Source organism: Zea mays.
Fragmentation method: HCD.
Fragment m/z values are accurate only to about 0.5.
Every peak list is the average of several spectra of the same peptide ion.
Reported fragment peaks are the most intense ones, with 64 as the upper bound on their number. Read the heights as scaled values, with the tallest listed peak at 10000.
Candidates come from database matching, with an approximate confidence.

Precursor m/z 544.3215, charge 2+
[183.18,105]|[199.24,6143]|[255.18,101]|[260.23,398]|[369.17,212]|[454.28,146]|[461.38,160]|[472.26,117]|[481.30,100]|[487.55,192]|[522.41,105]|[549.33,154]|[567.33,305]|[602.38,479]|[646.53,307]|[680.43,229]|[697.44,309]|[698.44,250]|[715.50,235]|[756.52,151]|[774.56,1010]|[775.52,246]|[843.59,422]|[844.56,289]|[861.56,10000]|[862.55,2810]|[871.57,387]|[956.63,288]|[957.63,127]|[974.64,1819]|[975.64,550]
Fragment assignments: 260.23: y2 | 774.56: y7 | 861.56: y8 | 974.64: y9 | 715.50: b7 | 756.52: y7-H2O | 843.59: y8-H2O | 956.63: y9-H2O | 697.44: b7-H2O | 199.24: a2 | 775.52: y7 M+1 | 862.55: y8 M+1 | 975.64: y9 M+1
Sequence: ILSEANSLLK [near certain]
Molecular formula: C48H86N12O16